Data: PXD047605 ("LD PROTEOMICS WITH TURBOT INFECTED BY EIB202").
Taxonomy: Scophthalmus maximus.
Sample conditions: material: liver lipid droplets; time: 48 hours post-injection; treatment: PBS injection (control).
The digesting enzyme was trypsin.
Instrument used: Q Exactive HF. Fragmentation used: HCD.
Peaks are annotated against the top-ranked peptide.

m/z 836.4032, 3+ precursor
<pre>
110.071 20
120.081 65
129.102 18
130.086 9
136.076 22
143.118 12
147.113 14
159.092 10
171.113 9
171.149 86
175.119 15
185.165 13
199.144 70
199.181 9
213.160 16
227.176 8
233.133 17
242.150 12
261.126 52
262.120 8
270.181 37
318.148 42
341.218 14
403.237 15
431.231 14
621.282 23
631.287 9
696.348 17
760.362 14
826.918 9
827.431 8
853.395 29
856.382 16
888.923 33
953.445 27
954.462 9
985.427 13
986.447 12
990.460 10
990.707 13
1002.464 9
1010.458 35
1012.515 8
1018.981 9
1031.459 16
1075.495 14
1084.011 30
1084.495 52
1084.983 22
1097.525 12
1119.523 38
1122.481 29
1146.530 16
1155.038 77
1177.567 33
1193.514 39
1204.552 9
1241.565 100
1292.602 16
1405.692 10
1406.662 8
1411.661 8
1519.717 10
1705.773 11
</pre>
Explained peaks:
175.119	y1
696.348	y5
856.382	y6
985.427	y7
1122.481	y8
1193.514	y9
1292.602	y10
1405.692	y11
1519.717	y12
760.362	y12^2+
1705.773	y13
853.395	y13^2+
888.923	y14^2+
953.445	y15^2+
1010.458	y16^2+
1084.011	y17^2+
1119.523	y18^2+
1155.038	y19^2+
1204.552	y20^2+
199.144	b2
270.181	b3
341.218	b4
1075.495	y17-NH3^2+
1146.530	y19-NH3^2+
1084.495	b19-H2O^2+
1084.983	b19-NH3^2+
171.149	a2
143.118	internal VA-CO
171.113	internal VA
185.165	internal LV-CO
213.160	internal LV
242.150	internal VAA
262.120	internal FN
110.071	Imm-H
120.081	Imm-F
136.076	Imm-Y
159.092	Imm-W
Possible identities:
#1 VVAAFNEAWNLVAHEC[Carbamidomethyl]PNYFR [confident]
Calculated mass: 2506.1852 Da | Backbone bonds with an ion: 17 of 20 | Measured neutral mass: 2506.188 Da
Probable second peptide in the scan: M[Oxidation]LGLPSAFDM[Oxidation]MLTGR, charge 2, m/z 836.40; its peaks: b2 261.126, b3 318.148, b4 431.231, y8 986.447, y11 1241.565